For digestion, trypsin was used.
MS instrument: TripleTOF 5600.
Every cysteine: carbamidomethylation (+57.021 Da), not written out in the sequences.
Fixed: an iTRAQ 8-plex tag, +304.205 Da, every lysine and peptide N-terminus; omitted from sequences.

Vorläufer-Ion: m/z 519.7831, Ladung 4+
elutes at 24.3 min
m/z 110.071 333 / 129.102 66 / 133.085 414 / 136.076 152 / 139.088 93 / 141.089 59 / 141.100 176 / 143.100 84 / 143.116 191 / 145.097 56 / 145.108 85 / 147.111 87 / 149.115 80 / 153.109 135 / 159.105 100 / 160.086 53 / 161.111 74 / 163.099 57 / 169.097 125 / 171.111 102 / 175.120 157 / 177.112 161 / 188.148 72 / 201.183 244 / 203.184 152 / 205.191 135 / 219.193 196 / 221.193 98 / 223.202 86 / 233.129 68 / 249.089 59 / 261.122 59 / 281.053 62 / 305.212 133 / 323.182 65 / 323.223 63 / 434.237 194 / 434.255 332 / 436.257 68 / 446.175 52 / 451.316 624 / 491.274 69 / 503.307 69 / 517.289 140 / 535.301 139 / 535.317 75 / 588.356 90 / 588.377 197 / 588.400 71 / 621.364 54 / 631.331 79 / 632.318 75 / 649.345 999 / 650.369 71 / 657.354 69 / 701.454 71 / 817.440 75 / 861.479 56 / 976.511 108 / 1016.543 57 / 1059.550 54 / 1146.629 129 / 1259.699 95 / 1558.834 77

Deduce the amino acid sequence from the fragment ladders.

Precursor m/z = 519.7831, charge = 4+, neutral mass = 2075.103 Da.

Stepping through the y ions from the C-terminus, beginning from water plus a proton (19.018):
y1 451.316: +432.298 = K(+304.21)
y2 588.377: +137.061 = H
y3 701.454: +113.077 = L/I
y4 861.479: +160.025 = C(+57.02)
y5 976.511: +115.032 = D
y7 1146.629: +170.118 = a gap that could be A + V, or G + L/I
y8 1259.699: +113.070 = L/I
Remainder from the last y ion to MH+: 816.41 = a gap that this step does not resolve

b series read N-terminus first; origin at a proton (1.007):
b1 434.255: +433.248 = E with the terminal +304.21
b2 535.301: +101.046 = T
b3 649.345: +114.044 = N
b5 817.440: +168.095 = a gap that could be A + P

Reading, N- to C-terminus: ETN<gap 168.095>L<gap 170.118>DCLHK (unresolved stretches are given as masses). L is written for L/I.

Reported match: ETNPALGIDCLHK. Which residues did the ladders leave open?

Gap 168.095 -> PA (168.090)
Gap 170.118 -> GI (170.106)
Peptide mass: 2075.129 Da (calculated).

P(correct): 90%
Labelled peaks:
- 110.071: immonium H
- 141.100: PA-CO internal
- 143.116: LG-CO internal
- 169.097: PA internal
- 171.111: LG internal
- 305.212: cleaved tag
- 434.255: b1
- 451.316: y1
- 517.289: b2-H2O
- 535.301: b2
- 588.377: y2
- 621.364: y8-H2O++
- 631.331: b3-H2O
- 632.318: b3-NH3
- 649.345: b3
- 657.354: y9-NH3++
- 701.454: y3
- 817.440: b5
- 861.479: y4
- 976.511: y5
- 1146.629: y7
- 1259.699: y8